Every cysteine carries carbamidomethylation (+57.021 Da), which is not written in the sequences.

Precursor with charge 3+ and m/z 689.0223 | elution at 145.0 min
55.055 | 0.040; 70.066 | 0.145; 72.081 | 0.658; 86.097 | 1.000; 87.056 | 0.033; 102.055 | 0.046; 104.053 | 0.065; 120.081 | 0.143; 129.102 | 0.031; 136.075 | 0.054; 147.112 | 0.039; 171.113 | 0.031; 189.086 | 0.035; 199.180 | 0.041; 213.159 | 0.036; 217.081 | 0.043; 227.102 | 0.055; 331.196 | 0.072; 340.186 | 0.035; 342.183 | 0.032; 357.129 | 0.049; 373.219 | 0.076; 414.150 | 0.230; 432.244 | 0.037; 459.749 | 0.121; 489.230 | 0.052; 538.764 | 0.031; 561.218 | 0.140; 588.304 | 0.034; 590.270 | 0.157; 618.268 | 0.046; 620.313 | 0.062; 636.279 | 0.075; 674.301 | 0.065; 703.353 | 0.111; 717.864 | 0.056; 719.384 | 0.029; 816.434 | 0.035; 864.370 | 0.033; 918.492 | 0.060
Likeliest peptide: CNFTLPMIVAPELFTPSK (highly likely, 90%)
Molecular formula: C95H149N21O26S2 | Theoretical neutral mass: 2064.0424 Da | Precursor mass error: +1.3 ppm | Share of listed intensity explained: 68% | Bonds covered: 6 of 17 | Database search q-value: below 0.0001 | Protein: Glycogen debranching enzyme (CNAG_04879, J9VS96) | Residues: 1432-1449 | Organism: Cryptococcus neoformans | Measured neutral mass: 2064.045 Da
Fragment assignments: 70.066 [imm(P)] | 72.081 [imm(V)] | 86.097 [imm(L/I)] | 87.056 [imm(N)] | 102.055 [imm(E)] | 104.053 [imm(M)] | 120.081 [imm(F)] | 129.102 [y1-H2O] | 147.112 [y1] | 171.113 [int. VA] | 213.159 [int. IV] | 227.102 [int. PE] | 331.196 [y3] | 340.186 [int. PEL] | 342.183 [int. LPM] | 432.244 [y4] | 459.749 [y8++] | 588.304 [int. PELFT] | 618.268 [b5-H2O] | 636.279 [b5] | 864.370 [b7] | 918.492 [y8]

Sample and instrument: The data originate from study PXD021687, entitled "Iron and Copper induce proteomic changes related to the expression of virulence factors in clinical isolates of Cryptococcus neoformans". The sample analysed here came from Cryptococcus neoformans VNI. The protein sample was treated with trypsin for digestion. For these measurements the instrument was Q Exactive HF.